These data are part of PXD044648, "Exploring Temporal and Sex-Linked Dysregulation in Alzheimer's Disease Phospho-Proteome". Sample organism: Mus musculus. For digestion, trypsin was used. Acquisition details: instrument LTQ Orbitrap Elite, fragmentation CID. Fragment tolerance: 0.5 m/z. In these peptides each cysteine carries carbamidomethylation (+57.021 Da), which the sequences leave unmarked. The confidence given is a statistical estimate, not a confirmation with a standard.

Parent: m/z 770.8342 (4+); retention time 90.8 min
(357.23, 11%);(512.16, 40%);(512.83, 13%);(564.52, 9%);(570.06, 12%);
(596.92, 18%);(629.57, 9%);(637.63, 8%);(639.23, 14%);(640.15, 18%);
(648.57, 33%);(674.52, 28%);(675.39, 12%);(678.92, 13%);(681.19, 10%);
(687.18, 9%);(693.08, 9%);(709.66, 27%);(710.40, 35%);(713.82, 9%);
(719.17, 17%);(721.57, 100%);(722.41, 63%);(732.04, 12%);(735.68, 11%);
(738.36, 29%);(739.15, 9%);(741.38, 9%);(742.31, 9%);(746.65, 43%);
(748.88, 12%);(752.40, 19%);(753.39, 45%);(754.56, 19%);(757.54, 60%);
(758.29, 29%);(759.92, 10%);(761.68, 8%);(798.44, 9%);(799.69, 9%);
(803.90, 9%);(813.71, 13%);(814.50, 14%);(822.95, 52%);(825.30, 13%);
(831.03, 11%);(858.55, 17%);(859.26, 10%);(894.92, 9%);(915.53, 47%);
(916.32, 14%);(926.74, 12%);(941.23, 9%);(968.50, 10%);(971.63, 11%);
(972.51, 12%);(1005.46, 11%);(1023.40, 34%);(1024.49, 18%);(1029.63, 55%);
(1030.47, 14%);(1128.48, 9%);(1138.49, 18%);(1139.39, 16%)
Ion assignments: 639.23 (y5) | 825.30 (y6) | 1023.40 (y8) | 512.16 (y8++) | 1138.49 (y9) | 968.50 (y16++) | 687.18 (b6) | 822.95 (b14++) | 858.55 (b15++) | 915.53 (b16++) | 1029.63 (b18++) | 1005.46 (y8-H2O) | 757.54 (b13-H2O++) | 1128.48 (b20++ or b10-NH3) | 746.65 (prec-H3PO4++++) | 1024.49 (y8 isotope) | 1139.39 (y9 isotope)
First choice: ENAEKDEDDVEQELANLDPTWVES[+79.9663]PK, fairly confident
PTMs: phosphorylation on S24
Elemental formula: C127H195N32O55P
Precursor error: -3.4 ppm
Matched intensity: 36%
Organism: Mus musculus